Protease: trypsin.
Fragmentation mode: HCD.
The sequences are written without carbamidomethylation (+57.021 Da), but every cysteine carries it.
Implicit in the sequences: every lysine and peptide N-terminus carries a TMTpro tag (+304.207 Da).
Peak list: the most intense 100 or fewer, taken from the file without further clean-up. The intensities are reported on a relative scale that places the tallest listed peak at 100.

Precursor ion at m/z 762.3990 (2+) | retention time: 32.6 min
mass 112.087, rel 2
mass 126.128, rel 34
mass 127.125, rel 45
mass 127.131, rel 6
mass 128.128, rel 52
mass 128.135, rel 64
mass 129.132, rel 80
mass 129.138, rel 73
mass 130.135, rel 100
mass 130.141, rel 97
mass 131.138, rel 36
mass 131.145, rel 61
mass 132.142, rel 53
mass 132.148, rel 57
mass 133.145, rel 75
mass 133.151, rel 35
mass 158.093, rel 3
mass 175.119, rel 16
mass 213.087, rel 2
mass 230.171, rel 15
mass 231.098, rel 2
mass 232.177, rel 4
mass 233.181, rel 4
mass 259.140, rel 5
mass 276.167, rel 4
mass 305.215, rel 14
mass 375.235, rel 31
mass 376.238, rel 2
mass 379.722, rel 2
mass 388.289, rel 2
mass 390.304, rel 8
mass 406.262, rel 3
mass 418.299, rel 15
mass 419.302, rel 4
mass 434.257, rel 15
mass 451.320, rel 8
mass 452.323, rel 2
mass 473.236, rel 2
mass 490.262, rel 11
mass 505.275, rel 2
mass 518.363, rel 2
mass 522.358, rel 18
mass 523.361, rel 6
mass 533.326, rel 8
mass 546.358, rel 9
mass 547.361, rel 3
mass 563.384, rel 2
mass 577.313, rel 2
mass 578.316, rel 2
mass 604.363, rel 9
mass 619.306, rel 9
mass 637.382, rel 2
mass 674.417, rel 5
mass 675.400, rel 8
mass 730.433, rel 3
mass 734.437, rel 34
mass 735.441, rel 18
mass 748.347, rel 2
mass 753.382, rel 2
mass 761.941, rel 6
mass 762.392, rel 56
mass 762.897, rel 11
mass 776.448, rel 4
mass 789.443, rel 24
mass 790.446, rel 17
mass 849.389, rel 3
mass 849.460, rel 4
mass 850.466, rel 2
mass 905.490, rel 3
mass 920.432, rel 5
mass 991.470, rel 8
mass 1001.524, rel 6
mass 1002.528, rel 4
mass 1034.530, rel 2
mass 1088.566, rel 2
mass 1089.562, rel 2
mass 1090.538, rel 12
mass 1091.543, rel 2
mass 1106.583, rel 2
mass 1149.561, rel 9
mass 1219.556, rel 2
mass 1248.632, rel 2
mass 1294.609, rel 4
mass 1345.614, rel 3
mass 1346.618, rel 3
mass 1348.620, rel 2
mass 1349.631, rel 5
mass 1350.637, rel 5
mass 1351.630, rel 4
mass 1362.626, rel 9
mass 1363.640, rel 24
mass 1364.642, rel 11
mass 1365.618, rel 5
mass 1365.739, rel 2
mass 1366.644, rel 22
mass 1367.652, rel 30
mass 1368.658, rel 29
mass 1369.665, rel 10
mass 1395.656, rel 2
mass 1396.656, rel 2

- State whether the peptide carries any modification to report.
  None.

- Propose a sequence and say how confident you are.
  EVAATEEDVTR [99%]

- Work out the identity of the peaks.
  112.087 imm(R-NH3); 126.128 reporter ion; 127.125 reporter ion; 127.131 reporter ion; 128.128 reporter ion; 128.135 reporter ion; 129.132 reporter ion; 129.138 reporter ion; 130.135 reporter ion; 130.141 reporter ion; 131.138 reporter ion; 131.145 reporter ion; 132.142 reporter ion; 132.148 reporter ion; 133.145 reporter ion; 133.151 reporter ion; 158.093 y1-NH3; 175.119 y1; 259.140 y2-NH3; 276.167 y2; 305.215 cleaved tag; 375.235 y3; 376.238 y3 isotope; 406.262 a1; 434.257 b1; 473.236 y4-NH3; 490.262 y4; 533.326 b2; 604.363 b3; 619.306 y5; 675.400 b4; 748.347 y6; 776.448 b5; 849.389 y7; 905.490 b6; 920.432 y8; 991.470 y9; 1034.530 b7; 1090.538 y10; 1091.543 y10 isotope; 1149.561 b8; 1248.632 b9